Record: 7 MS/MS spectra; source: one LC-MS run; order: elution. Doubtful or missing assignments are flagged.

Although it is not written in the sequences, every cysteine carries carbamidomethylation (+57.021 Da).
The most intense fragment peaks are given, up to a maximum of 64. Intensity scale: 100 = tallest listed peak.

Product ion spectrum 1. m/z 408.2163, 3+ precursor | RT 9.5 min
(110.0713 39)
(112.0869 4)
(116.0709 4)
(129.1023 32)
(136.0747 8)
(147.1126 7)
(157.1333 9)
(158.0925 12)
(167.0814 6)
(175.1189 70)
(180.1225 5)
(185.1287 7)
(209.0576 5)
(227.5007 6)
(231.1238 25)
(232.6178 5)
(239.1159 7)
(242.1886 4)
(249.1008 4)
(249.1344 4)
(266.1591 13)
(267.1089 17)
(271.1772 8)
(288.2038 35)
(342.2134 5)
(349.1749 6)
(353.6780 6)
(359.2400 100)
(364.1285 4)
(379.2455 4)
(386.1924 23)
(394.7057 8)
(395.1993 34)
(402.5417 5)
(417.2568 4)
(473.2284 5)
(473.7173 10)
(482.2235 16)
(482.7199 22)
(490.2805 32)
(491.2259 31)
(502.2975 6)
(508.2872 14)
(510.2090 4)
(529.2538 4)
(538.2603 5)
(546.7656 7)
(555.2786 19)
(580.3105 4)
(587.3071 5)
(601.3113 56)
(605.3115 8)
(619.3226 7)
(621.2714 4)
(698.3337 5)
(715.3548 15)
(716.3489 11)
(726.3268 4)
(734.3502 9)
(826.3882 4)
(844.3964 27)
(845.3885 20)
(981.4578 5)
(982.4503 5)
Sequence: LKHENE(-h2o)MALR, favoured, 80%
Peak labels:
(110.0713 39) immonium H
(112.0869 4) immonium R-NH3
(116.0709 4) unknown
(129.1023 32) unknown
(136.0747 8) unknown
(147.1126 7) unknown
(157.1333 9) int. AL-CO
(158.0925 12) y1-NH3
(167.0814 6) unknown
(175.1189 70) y1
(180.1225 5) y3²⁺
(185.1287 7) int. AL
(209.0576 5) unknown
(227.5007 6) unknown
(231.1238 25) unknown
(232.6178 5) unknown
(239.1159 7) int. HE-CO
(242.1886 4) b2
(249.1008 4) unknown
(249.1344 4) unknown
(266.1591 13) int. KH
(267.1089 17) int. HE
(271.1772 8) y2-NH3
(288.2038 35) y2
(342.2134 5) y3-NH3
(349.1749 6) y6-H2O²⁺
(353.6780 6) unknown
(359.2400 100) y3
(364.1285 4) unknown
(379.2455 4) b3
(386.1924 23) unknown
(394.7057 8) unknown
(395.1993 34) unknown
(402.5417 5) prec-NH3³⁺
(417.2568 4) unknown
(473.2284 5) unknown
(473.7173 10) unknown
(482.2235 16) y8-H2O²⁺
(482.7199 22) y8-NH3²⁺
(490.2805 32) y4
(491.2259 31) unknown
(502.2975 6) unknown
(508.2872 14) b4
(510.2090 4) unknown
(529.2538 4) unknown
(538.2603 5) unknown
(546.7656 7) y9-NH3²⁺
(555.2786 19) y9²⁺
(580.3105 4) unknown
(587.3071 5) unknown
(601.3113 56) y5
(605.3115 8) unknown
(619.3226 7) unknown
(621.2714 4) unknown
(698.3337 5) y6-NH3
(715.3548 15) y6
(716.3489 11) unknown
(726.3268 4) unknown
(734.3502 9) unknown
(826.3882 4) y7-H2O
(844.3964 27) y7
(845.3885 20) unknown
(981.4578 5) y8
(982.4503 5) unknown

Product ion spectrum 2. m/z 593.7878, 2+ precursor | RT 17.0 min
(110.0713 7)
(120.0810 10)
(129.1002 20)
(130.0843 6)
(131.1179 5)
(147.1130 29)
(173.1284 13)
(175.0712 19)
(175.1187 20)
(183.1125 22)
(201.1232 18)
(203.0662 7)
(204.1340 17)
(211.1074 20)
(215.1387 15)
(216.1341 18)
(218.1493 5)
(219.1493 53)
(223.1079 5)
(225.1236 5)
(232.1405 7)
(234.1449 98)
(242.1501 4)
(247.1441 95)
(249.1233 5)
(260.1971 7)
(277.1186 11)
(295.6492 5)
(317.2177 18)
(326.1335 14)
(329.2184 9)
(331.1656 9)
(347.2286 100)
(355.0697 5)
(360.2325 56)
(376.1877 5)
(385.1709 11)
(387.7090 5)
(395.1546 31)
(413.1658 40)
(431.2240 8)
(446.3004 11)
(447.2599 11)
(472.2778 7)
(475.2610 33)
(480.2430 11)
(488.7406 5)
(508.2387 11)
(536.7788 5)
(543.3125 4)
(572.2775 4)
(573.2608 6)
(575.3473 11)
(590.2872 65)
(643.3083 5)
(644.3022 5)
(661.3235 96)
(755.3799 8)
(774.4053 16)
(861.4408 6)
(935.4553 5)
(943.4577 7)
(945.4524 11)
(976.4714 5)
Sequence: unknown

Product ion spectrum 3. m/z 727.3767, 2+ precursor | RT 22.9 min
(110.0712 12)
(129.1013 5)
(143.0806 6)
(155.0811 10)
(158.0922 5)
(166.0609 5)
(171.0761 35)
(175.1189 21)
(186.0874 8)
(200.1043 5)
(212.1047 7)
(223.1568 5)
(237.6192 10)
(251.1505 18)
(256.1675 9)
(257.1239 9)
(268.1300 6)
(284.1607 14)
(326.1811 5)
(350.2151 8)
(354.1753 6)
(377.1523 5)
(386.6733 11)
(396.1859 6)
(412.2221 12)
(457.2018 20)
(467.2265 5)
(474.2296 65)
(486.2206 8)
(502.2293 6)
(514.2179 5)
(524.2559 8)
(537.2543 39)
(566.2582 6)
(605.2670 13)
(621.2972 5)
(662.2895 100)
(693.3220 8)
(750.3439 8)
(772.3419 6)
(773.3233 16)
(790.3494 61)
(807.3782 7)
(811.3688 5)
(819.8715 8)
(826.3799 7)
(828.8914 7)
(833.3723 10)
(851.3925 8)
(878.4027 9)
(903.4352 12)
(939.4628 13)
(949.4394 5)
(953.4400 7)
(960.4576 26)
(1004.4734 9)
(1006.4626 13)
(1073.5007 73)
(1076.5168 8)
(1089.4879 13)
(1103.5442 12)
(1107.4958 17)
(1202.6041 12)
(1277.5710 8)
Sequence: LHVVNTVCAHFR with an M+1 precursor, outside chance, 30%
Peak labels:
(110.0712 12) immonium H
(129.1013 5) unknown
(143.0806 6) unknown
(155.0811 10) unknown
(158.0922 5) y1-NH3
(166.0609 5) unknown
(171.0761 35) unknown
(175.1189 21) y1
(186.0874 8) unknown
(200.1043 5) unknown
(212.1047 7) unknown
(223.1568 5) a2
(237.6192 10) unknown
(251.1505 18) b2
(256.1675 9) unknown
(257.1239 9) unknown
(268.1300 6) unknown
(284.1607 14) unknown
(326.1811 5) unknown
(350.2151 8) b3
(354.1753 6) unknown
(377.1523 5) unknown
(386.6733 11) unknown
(396.1859 6) unknown
(412.2221 12) unknown
(457.2018 20) unknown
(467.2265 5) unknown
(474.2296 65) unknown
(486.2206 8) unknown
(502.2293 6) unknown
(514.2179 5) unknown
(524.2559 8) unknown
(537.2543 39) unknown
(566.2582 6) unknown
(605.2670 13) unknown
(621.2972 5) unknown
(662.2895 100) unknown
(693.3220 8) unknown
(750.3439 8) unknown
(772.3419 6) unknown
(773.3233 16) unknown
(790.3494 61) unknown
(807.3782 7) unknown
(811.3688 5) unknown
(819.8715 8) unknown
(826.3799 7) unknown
(828.8914 7) unknown
(833.3723 10) unknown
(851.3925 8) unknown
(878.4027 9) unknown
(903.4352 12) unknown
(939.4628 13) unknown
(949.4394 5) unknown
(953.4400 7) unknown
(960.4576 26) unknown
(1004.4734 9) y8
(1006.4626 13) unknown
(1073.5007 73) unknown
(1076.5168 8) unknown
(1089.4879 13) unknown
(1103.5442 12) y9
(1107.4958 17) unknown
(1202.6041 12) y10
(1277.5710 8) unknown

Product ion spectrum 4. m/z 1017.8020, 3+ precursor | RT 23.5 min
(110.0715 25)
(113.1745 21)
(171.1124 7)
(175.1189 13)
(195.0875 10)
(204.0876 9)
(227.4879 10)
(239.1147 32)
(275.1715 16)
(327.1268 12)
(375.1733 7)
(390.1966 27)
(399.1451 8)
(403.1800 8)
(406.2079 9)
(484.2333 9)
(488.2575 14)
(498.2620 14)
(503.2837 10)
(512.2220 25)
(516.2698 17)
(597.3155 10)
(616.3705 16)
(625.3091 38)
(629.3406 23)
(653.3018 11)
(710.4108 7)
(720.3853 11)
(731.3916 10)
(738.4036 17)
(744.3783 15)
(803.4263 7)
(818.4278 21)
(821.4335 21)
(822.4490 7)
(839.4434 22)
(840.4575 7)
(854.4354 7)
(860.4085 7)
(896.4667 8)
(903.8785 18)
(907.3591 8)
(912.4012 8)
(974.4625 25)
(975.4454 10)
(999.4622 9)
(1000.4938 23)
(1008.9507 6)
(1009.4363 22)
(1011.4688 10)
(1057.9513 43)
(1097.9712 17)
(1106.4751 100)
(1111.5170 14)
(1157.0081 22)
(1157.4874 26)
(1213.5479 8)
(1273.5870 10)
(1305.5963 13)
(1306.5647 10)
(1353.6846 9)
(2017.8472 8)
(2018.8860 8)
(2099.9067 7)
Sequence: HTCILITPPPNPCEDGHHNCAPASQAR with an M+1 precursor, secure, 99%
Formula: C126H196N42O41S3
Order taken from the database: H1-T2, P10-N11, P12-D15, G16-H17, C20-A21, P22-A26
Peak labels:
(110.0715 25) immonium H
(113.1745 21) unknown
(171.1124 7) unknown
(175.1189 13) y1
(195.0875 10) int. GH
(204.0876 9) unknown
(227.4879 10) unknown
(239.1147 32) b2
(275.1715 16) unknown
(327.1268 12) unknown
(375.1733 7) int. TCI
(390.1966 27) unknown
(399.1451 8) b3
(403.1800 8) unknown
(406.2079 9) int. PPPN
(484.2333 9) a4
(488.2575 14) int. TCIL
(498.2620 14) unknown
(503.2837 10) unknown
(512.2220 25) b4
(516.2698 17) unknown
(597.3155 10) unknown
(616.3705 16) unknown
(625.3091 38) b5
(629.3406 23) y6
(653.3018 11) y12²⁺
(710.4108 7) a6
(720.3853 11) b6-H2O
(731.3916 10) unknown
(738.4036 17) b6
(744.3783 15) unknown
(803.4263 7) unknown
(818.4278 21) unknown
(821.4335 21) b7-H2O
(822.4490 7) unknown
(839.4434 22) b7
(840.4575 7) unknown
(854.4354 7) unknown
(860.4085 7) y8
(896.4667 8) unknown
(903.8785 18) y16²⁺
(907.3591 8) unknown
(912.4012 8) unknown
(974.4625 25) y9
(975.4454 10) unknown
(999.4622 9) unknown
(1000.4938 23) unknown
(1008.9507 6) unknown
(1009.4363 22) y18²⁺
(1011.4688 10) prec-H2O³⁺
(1057.9513 43) y19²⁺
(1097.9712 17) y20-NH3²⁺
(1106.4751 100) y20²⁺
(1111.5170 14) y10
(1157.0081 22) y21²⁺
(1157.4874 26) unknown
(1213.5479 8) y22²⁺
(1273.5870 10) unknown
(1305.5963 13) y12
(1306.5647 10) unknown
(1353.6846 9) unknown
(2017.8472 8) y18
(2018.8860 8) unknown
(2099.9067 7) unknown

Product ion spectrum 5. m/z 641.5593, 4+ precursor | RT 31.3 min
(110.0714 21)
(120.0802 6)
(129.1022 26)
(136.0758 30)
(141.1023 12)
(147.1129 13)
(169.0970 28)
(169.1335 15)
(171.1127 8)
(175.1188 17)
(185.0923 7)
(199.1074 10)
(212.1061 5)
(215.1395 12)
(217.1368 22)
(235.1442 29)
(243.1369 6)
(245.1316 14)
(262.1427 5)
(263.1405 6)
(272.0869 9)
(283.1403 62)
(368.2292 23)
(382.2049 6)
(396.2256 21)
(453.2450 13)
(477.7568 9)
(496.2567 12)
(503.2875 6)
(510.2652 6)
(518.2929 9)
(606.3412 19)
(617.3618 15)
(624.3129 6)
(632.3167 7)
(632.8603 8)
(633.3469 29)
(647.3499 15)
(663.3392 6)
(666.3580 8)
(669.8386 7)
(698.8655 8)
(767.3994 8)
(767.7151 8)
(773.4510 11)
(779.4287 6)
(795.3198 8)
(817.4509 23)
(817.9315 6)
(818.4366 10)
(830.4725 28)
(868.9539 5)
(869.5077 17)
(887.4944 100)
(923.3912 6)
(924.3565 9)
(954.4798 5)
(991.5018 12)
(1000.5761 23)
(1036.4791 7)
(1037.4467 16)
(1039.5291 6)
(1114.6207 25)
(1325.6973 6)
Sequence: VYSTN(deam)DFTTHAVGGSAHGIGGTLGSR, favoured, 65% or VYSTNDFTTHAVGGSAHGIGGTLGSR with an M+1 precursor, outside chance, 15%
The extra dalton could be deamidation or an isotope peak.
Peak labels (best match):
(110.0714 21) immonium H
(120.0802 6) immonium F
(129.1022 26) unknown
(136.0758 30) immonium Y
(141.1023 12) unknown
(147.1129 13) unknown
(169.0970 28) unknown
(169.1335 15) unknown
(171.1127 8) unknown
(175.1188 17) y1
(185.0923 7) unknown
(199.1074 10) unknown
(212.1061 5) unknown
(215.1395 12) unknown
(217.1368 22) unknown
(235.1442 29) a2
(243.1369 6) unknown
(245.1316 14) b2-H2O
(262.1427 5) unknown
(263.1405 6) b2
(272.0869 9) unknown
(283.1403 62) unknown
(368.2292 23) unknown
(382.2049 6) unknown
(396.2256 21) unknown
(453.2450 13) unknown
(477.7568 9) y10²⁺
(496.2567 12) unknown
(503.2875 6) unknown
(510.2652 6) unknown
(518.2929 9) unknown
(606.3412 19) unknown
(617.3618 15) unknown
(624.3129 6) unknown
(632.3167 7) unknown
(632.8603 8) unknown
(633.3469 29) unknown
(647.3499 15) y7
(663.3392 6) y15²⁺
(666.3580 8) unknown
(669.8386 7) unknown
(698.8655 8) y16²⁺
(767.3994 8) y17²⁺
(767.7151 8) y24³⁺
(773.4510 11) unknown
(779.4287 6) unknown
(795.3198 8) unknown
(817.4509 23) y9
(817.9315 6) y18²⁺
(818.4366 10) y18²⁺ iso1
(830.4725 28) unknown
(868.9539 5) unknown
(869.5077 17) unknown
(887.4944 100) unknown
(923.3912 6) unknown
(924.3565 9) unknown
(954.4798 5) unknown
(991.5018 12) unknown
(1000.5761 23) unknown
(1036.4791 7) unknown
(1037.4467 16) unknown
(1039.5291 6) unknown
(1114.6207 25) unknown
(1325.6973 6) y15

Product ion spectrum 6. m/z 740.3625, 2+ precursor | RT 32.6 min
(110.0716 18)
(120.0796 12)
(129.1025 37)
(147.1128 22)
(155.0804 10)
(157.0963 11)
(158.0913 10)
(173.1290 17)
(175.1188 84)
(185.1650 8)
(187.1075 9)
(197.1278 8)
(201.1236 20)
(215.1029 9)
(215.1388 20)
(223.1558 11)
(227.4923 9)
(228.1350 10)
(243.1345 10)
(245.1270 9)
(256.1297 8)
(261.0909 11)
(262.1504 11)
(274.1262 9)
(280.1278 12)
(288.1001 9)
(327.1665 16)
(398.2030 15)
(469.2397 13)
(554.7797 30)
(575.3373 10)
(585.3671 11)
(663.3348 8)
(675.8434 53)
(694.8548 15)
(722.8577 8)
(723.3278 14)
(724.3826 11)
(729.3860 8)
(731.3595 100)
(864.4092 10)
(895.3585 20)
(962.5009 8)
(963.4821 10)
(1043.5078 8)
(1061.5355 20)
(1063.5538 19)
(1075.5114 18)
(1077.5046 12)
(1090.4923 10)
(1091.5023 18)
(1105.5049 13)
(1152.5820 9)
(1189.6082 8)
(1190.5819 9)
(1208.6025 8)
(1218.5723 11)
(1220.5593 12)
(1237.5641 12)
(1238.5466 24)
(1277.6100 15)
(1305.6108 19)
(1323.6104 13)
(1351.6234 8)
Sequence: ELEQVCNPIISR with a sodium ion in place of a proton (+21.982 Da); the site is not settled, uncertain, 50% or EIRMEAARTCSR, outside chance, 5%
Another sequence also explains some of the peaks.
Peak labels (best match):
(110.0716 18) unknown
(120.0796 12) unknown
(129.1025 37) unknown
(147.1128 22) unknown
(155.0804 10) unknown
(157.0963 11) unknown
(158.0913 10) y1-NH3
(173.1290 17) unknown
(175.1188 84) y1
(185.1650 8) unknown
(187.1075 9) unknown
(197.1278 8) unknown
(201.1236 20) unknown
(215.1029 9) unknown
(215.1388 20) a2
(223.1558 11) unknown
(227.4923 9) unknown
(228.1350 10) unknown
(243.1345 10) b2
(245.1270 9) y2-NH3
(256.1297 8) unknown
(261.0909 11) unknown
(262.1504 11) y2
(274.1262 9) unknown
(280.1278 12) unknown
(288.1001 9) unknown
(327.1665 16) unknown
(398.2030 15) unknown
(469.2397 13) unknown
(554.7797 30) unknown
(575.3373 10) unknown
(585.3671 11) y5
(663.3348 8) unknown
(675.8434 53) y11²⁺
(694.8548 15) unknown
(722.8577 8) unknown
(723.3278 14) unknown
(724.3826 11) unknown
(729.3860 8) unknown
(731.3595 100) prec-H2O²⁺
(864.4092 10) unknown
(895.3585 20) b7
(962.5009 8) unknown
(963.4821 10) unknown
(1043.5078 8) unknown
(1061.5355 20) unknown
(1063.5538 19) unknown
(1075.5114 18) unknown
(1077.5046 12) a9
(1090.4923 10) unknown
(1091.5023 18) unknown
(1105.5049 13) b9
(1152.5820 9) unknown
(1189.6082 8) unknown
(1190.5819 9) a10
(1208.6025 8) unknown
(1218.5723 11) b10
(1220.5593 12) y10-NH3
(1237.5641 12) unknown
(1238.5466 24) unknown
(1277.6100 15) a11
(1305.6108 19) b11
(1323.6104 13) unknown
(1351.6234 8) unknown

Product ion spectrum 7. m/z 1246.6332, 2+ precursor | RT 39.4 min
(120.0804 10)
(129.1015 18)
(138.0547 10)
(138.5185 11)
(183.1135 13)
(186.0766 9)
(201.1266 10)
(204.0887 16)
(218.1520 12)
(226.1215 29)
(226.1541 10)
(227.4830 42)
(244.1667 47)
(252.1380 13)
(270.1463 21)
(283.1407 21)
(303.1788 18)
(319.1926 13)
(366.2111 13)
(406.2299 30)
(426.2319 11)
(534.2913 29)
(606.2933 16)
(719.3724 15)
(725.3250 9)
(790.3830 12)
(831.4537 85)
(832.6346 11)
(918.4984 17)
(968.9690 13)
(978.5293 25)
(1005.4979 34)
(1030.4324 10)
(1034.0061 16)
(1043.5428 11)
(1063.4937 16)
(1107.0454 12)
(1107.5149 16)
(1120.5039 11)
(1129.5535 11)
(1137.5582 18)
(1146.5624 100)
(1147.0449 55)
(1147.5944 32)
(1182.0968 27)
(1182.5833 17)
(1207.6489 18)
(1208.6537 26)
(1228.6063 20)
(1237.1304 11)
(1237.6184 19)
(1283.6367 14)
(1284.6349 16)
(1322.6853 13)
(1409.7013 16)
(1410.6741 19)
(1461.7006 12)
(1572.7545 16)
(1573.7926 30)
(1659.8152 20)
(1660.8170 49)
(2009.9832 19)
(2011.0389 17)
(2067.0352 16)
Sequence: KAPQGPPEIYSDTQFPSLQSTAK with an M+2 precursor, probable, 90%
Formula: C111H172N28O37
Order taken from the database: K1-I9, S11-D12, T13-Q14, P16-L18, A22-K23
Peak labels:
(120.0804 10) immonium F
(129.1015 18) y1-H2O
(138.0547 10) unknown
(138.5185 11) unknown
(183.1135 13) b2-NH3
(186.0766 9) unknown
(201.1266 10) y2-NH3
(204.0887 16) unknown
(218.1520 12) y2
(226.1215 29) unknown
(226.1541 10) unknown
(227.4830 42) unknown
(244.1667 47) unknown
(252.1380 13) int. GPP
(270.1463 21) unknown
(283.1407 21) int. PQG
(303.1788 18) unknown
(319.1926 13) y3
(366.2111 13) unknown
(406.2299 30) y4
(426.2319 11) unknown
(534.2913 29) y5
(606.2933 16) int. PQGPPE
(719.3724 15) unknown
(725.3250 9) unknown
(790.3830 12) unknown
(831.4537 85) y8
(832.6346 11) unknown
(918.4984 17) b9
(968.9690 13) unknown
(978.5293 25) y9
(1005.4979 34) unknown
(1030.4324 10) unknown
(1034.0061 16) b19-H2O²⁺
(1043.5428 11) unknown
(1063.4937 16) unknown
(1107.0454 12) unknown
(1107.5149 16) unknown
(1120.5039 11) unknown
(1129.5535 11) unknown
(1137.5582 18) y21-NH3²⁺
(1146.5624 100) unknown
(1147.0449 55) unknown
(1147.5944 32) unknown
(1182.0968 27) unknown
(1182.5833 17) unknown
(1207.6489 18) y11
(1208.6537 26) y11 iso1
(1228.6063 20) unknown
(1237.1304 11) prec-NH3²⁺
(1237.6184 19) unknown
(1283.6367 14) b12
(1284.6349 16) b12 iso1
(1322.6853 13) unknown
(1409.7013 16) y13
(1410.6741 19) unknown
(1461.7006 12) unknown
(1572.7545 16) y14
(1573.7926 30) unknown
(1659.8152 20) b15
(1660.8170 49) b15 iso1
(2009.9832 19) unknown
(2011.0389 17) unknown
(2067.0352 16) b19-H2O

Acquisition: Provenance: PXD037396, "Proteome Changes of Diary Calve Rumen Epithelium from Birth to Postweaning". The sample comes from Bos taurus. Conditions of this sample: strain: Holstein; material: rumen epithelium. The proteins underwent trypsin digestion. The fragmentation method was HCD, and the measurements were made on Q Exactive HF.